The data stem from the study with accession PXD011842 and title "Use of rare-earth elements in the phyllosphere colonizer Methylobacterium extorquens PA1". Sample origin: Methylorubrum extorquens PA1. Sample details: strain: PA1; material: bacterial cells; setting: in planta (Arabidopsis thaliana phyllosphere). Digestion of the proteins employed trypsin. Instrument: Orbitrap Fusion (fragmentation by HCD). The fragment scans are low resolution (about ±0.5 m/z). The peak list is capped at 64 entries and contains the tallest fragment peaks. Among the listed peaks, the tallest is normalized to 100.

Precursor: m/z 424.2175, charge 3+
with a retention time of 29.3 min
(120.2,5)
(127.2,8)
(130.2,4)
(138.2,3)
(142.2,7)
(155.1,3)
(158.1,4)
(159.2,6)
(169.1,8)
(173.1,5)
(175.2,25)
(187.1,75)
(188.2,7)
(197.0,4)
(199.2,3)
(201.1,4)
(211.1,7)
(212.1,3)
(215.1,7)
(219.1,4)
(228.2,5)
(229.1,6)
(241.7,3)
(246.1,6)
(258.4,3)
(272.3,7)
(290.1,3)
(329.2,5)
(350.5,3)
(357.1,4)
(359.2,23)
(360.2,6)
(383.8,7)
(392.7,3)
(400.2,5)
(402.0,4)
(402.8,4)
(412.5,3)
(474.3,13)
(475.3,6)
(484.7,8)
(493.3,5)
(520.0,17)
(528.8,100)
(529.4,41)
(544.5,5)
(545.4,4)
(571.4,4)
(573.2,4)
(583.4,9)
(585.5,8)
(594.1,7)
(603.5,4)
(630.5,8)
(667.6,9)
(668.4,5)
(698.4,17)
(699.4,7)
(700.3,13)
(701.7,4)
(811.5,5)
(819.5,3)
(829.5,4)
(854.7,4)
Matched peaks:
175.2	y1
246.1	y2
359.2	y3
474.3	y4
700.3	y6
829.5	y7
493.3	y8 2+
528.8	y9 2+
215.1	b2
571.4	b5
158.1	y1-NH3
520.0	y9-H2O 2+
197.0	b2-H2O
187.1	a2
484.7	y8-NH3 2+ or y8-H2O 2+
360.2	y3 isotope
Putative peptide: DVAREPEDLAR
Confidence in the match: 0.99
Could also be: none in contention
PTMs: none | Chemical formula: C52H87N17O20 | Theoretical neutral mass: 1269.6313 Da | Intensity explained: 52% | Cleavages seen: 8 of 10 | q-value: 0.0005 | Observed mass: 1269.631 Da | Stretches of unproven order: D1-V2, P6-E7